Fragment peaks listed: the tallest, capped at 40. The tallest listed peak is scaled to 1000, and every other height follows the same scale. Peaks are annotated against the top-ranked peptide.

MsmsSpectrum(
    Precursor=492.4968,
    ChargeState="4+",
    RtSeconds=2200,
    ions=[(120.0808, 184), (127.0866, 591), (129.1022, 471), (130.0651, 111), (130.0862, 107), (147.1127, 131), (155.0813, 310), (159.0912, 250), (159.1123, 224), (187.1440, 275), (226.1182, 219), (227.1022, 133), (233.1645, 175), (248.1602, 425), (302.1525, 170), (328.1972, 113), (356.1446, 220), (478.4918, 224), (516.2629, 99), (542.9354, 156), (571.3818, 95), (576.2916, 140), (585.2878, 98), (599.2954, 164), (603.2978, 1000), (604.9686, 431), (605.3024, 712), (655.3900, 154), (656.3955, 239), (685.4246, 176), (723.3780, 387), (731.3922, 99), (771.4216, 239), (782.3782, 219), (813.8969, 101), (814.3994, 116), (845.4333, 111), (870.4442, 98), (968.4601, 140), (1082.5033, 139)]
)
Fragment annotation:
y1 +K	147.1127
y2 +T	248.1602
y5 +PEE	603.2978
y5 2+	302.1525
y6 +K	731.3922
y7 +N	845.4333
y8 2+ +W	516.2629
y12 2+	813.8969
y12 3+	542.9354
y14 3+ +SV	604.9686
b2 +GP	155.0813
y1-H2O	129.1022
y1-NH3	130.0862
y5-H2O	585.2878
a2	127.0866
int PE	227.1022
int PEE	356.1446
immonium F	120.0808
immonium W	159.0912
y14 3+ isotope	605.3024
y12 2+ isotope	814.3994
Proposed peptide: GPSVFREYWNKPEETK
Match probability: 99%
Modified residues: none
Theoretical neutral mass: 1965.9585 Da
Precursor error: -0.2 ppm
Explained intensity: 63%
Backbone bonds with an ion: 8 of 15
Residues the ladder does not order: G1-P2, S3-V4, F5-Y8, P12-E14

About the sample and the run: The sample was taken from Homo sapiens. Digest: trypsin. Acquired with HCD fragmentation.